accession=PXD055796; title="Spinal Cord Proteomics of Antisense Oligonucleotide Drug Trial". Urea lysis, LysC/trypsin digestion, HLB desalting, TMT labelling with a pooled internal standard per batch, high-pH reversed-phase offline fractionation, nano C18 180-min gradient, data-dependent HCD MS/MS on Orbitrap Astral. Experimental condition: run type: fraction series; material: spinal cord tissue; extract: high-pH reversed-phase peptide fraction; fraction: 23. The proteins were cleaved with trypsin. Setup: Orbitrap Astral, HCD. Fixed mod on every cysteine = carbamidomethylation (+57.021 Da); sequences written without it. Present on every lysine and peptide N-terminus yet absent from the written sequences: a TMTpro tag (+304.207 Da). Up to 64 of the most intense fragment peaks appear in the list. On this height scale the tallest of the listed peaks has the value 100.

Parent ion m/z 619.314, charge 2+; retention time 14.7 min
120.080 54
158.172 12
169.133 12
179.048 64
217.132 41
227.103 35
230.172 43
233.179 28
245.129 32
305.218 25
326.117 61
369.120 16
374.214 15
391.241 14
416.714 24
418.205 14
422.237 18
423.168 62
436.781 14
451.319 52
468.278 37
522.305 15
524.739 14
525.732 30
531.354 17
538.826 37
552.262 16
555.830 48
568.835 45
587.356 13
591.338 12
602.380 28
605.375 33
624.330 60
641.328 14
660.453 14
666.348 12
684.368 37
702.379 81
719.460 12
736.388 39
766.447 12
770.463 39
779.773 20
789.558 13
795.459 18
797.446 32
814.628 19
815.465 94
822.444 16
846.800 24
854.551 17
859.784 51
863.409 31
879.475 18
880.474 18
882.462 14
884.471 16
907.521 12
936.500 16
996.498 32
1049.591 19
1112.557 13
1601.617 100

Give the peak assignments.
815.465: b4, 702.379: b3, 179.048: y1, 423.168: y3, 326.117: y2, 120.080: immonium F, 468.278: b1, 684.368: b3-18, 797.446: b4-18, 587.356: a2

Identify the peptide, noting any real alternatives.
YFSLPFC, probability 95%

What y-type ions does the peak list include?
y1, y2 and y3.